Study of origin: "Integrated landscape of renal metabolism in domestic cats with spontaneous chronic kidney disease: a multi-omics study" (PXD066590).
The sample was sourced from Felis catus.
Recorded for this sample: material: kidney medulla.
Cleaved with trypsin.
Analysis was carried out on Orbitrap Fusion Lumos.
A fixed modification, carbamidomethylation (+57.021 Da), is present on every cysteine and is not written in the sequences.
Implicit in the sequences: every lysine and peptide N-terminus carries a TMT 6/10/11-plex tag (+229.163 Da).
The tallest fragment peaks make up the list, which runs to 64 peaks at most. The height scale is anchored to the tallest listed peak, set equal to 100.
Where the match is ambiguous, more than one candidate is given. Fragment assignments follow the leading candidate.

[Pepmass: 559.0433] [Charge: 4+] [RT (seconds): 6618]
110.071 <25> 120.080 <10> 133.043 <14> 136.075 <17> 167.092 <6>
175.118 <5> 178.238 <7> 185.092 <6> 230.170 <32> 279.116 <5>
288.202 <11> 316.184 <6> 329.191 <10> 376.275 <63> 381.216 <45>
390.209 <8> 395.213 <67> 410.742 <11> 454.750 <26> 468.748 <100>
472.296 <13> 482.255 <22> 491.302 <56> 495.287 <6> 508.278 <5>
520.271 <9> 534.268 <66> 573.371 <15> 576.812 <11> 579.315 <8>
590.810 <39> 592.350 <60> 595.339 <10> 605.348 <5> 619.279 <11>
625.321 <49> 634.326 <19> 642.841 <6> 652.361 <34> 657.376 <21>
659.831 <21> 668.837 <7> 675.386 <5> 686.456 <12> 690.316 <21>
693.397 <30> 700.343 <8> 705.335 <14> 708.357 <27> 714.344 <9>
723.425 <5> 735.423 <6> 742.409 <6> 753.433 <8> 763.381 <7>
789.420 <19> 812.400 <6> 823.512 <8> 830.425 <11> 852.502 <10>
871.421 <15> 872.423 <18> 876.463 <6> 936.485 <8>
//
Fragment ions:
- 376.275: y1
- 491.302: y2
- 592.350: y3
- 693.397: y4
- 482.255: b2
- 595.339: b3
- 652.361: b4
- 789.420: b5
- 395.213: b5(2+)
- 936.485: b6
- 468.748: b6(2+)
- 534.268: b7(2+)
- 590.810: b8(2+)
- 634.326: b9(2+)
- 714.344: b10(2+)
- 675.386: y4-18
- 625.321: b9-18(2+)
- 705.335: b10-18(2+)
- 812.400: b12-18(2+)
- 279.116: internal-FM
- 316.184: internal-LTT
- 110.071: immonium H
- 120.080: immonium F
- 133.043: immonium C(cam)
- 230.170: whole tag
Proposed sequence: HDLGHFMLSCLTTDK
Estimated confidence: almost certain
Calculated mass: 2232.1437 Da
Matched intensity: 63%
Protein: NAD(P)-binding domain-containing protein (BLVRB, A0ABI8AMX9)
Neutral mass: 2232.144 Da